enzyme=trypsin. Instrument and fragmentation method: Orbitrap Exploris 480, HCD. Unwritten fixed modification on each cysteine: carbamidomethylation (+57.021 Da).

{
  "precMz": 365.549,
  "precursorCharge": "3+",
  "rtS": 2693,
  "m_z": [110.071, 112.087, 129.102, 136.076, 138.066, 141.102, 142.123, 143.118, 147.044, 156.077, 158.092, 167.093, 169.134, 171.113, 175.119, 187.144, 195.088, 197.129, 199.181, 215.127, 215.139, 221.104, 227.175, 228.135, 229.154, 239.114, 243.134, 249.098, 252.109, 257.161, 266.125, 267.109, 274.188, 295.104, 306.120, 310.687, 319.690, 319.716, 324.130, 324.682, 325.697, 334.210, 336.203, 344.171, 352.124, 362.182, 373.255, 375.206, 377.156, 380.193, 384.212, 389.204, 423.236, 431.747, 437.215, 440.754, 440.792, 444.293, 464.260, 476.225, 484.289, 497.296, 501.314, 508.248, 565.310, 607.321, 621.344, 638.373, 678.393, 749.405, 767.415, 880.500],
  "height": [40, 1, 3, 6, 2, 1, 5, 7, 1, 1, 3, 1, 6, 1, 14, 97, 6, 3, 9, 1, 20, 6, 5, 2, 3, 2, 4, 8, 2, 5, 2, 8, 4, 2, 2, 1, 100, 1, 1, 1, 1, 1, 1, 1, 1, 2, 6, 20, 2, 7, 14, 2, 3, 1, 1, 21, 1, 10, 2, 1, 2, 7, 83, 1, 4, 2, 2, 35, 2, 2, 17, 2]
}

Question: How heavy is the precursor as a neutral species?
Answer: 1093.625 Da, calculated as (m/z − 1.00728) × 3.

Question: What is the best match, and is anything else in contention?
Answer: TLLEHGAVVR
Assignment confidence: 0.99

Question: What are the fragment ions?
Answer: 319.690 (y_6²⁺), 187.144 (a_2), 501.314 (y_5), 110.071 (Imm-H), 638.373 (y_6), 440.754 (y_8²⁺), 215.139 (b_2), 375.206 (y_7-H2O²⁺), 767.415 (y_7), 175.119 (y_1), 384.212 (y_7²⁺), 444.293 (y_4), 199.181 (internal-LL-CO), 249.098 (internal-EH-H2O), 267.109 (internal-EH), 497.296 (y_9²⁺), 380.193 (internal-LEH), 143.118 (internal-AV-CO), 373.255 (y_3), 195.088 (internal-HG), 227.175 (internal-LL), 257.161 (y_2-NH3), 243.134 (internal-LE), 274.188 (y_2), 197.129 (b_2-H2O), 158.092 (y_1-NH3), 228.135 (internal-GAV), 362.182 (internal-LEH-H2O), 880.500 (y_8), 306.120 (internal-EHG-H2O), 621.344 (y_6-NH3), 749.405 (y_7-H2O), 239.114 (internal-EH-CO), 484.289 (y_5-NH3), 266.125 (internal-HGA), 167.093 (internal-HG-CO), 431.747 (y_8-H2O²⁺), 437.215 (internal-LEHG), 112.087 (Imm-R-NH3), 324.130 (internal-EHG), 171.113 (internal-AV)

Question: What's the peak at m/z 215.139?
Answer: m/z 215.139 = b_2; the first 2 residues (TL), charge 1+.